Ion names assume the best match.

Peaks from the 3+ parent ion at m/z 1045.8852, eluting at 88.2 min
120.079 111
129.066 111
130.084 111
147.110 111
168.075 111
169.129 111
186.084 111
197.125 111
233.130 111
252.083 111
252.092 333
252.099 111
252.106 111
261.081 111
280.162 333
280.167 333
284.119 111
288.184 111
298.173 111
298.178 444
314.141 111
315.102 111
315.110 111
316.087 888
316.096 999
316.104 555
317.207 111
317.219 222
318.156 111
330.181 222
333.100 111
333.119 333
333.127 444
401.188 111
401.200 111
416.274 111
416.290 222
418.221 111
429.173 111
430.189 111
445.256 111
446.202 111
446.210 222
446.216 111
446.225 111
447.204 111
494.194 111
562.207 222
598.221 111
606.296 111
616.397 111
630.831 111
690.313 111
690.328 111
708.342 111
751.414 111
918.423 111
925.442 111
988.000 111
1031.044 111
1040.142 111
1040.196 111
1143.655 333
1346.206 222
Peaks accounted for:
316.096	b3-NH3
280.162	internal-PVT-H2O
333.119	b3
1143.655	y11
317.219	y3
416.290	y4
446.210	b4
562.207	internal-PADYD
120.079	imm. F
130.084	y1-NH3
147.110	y1
168.075	b2-H2O
186.084	b2
298.173	internal-PVT
315.110	b3-H2O
429.173	b4-NH3
616.397	y6
1031.044	y19^2
1040.196	p-NH3^3
Call: QGM(+15.99)LPVTFANPADYDKIDPTDTISIVGLK
Reliability: fairly confident
Calculated mass: 3134.5846 Da | Intensity explained: 35% | Cleavages seen: 9 of 28 | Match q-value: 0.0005 | Protein match: Aconitate hydratase, mitochondrial (CHLRE_01g042750v5, A0A2K3E7I5) | Protein's organism: Chlamydomonas reinhardtii | Precursor neutral mass: 3134.634 Da | Order not fixed by the main ion series: Q1-G2, P5-N10, P11-D18, P19-I23, S24-I25, G27-L28

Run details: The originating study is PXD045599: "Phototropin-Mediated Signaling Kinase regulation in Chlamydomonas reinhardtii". Sample: Chlamydomonas reinhardtii. Proteins were proteolysed with trypsin. The mass spectrometer was TripleTOF 5600.